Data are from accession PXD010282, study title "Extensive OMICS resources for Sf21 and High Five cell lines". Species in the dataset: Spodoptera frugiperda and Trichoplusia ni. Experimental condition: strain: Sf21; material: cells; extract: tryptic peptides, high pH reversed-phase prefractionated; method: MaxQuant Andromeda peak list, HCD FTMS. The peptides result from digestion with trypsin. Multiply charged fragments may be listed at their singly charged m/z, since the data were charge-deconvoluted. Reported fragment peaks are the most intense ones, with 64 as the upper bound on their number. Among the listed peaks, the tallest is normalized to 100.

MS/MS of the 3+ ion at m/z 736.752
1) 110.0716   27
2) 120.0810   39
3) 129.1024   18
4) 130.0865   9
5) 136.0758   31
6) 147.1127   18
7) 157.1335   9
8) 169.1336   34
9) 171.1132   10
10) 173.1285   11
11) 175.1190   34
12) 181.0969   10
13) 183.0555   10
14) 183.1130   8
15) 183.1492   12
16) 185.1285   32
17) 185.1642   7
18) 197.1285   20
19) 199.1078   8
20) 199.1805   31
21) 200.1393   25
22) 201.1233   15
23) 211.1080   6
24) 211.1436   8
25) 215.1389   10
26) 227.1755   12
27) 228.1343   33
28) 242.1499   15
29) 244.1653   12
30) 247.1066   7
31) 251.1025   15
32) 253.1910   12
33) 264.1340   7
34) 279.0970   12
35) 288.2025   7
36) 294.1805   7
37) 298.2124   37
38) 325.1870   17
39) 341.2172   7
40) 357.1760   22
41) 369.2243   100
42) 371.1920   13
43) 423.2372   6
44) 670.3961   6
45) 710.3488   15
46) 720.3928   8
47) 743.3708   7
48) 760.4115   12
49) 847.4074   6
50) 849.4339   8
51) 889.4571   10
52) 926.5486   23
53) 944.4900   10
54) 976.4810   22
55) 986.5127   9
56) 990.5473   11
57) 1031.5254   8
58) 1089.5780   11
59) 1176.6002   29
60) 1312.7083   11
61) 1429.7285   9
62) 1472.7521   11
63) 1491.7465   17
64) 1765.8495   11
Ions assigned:
110.0716	imm. H
157.1335	a(2)
175.1190	y(1)
185.1285	b(2)
298.2124	b(3)
369.2243	y(3)
710.3488	y(6)
847.4074	y(7)
1031.5254	y(9)
1312.7083	y(12)
Call: LAILPTLSSPALLAHPEDPPR
Est. probability: 90%
Theoretical neutral mass: 2207.2314 Da; Cleavages seen: 8 of 20; Neutral mass: 2207.234 Da; Peptide ends: one end was not made by the enzyme; Order not shown by the fragments: L1-A2, L4-S9, P10-L12, L13-A14, P16-D18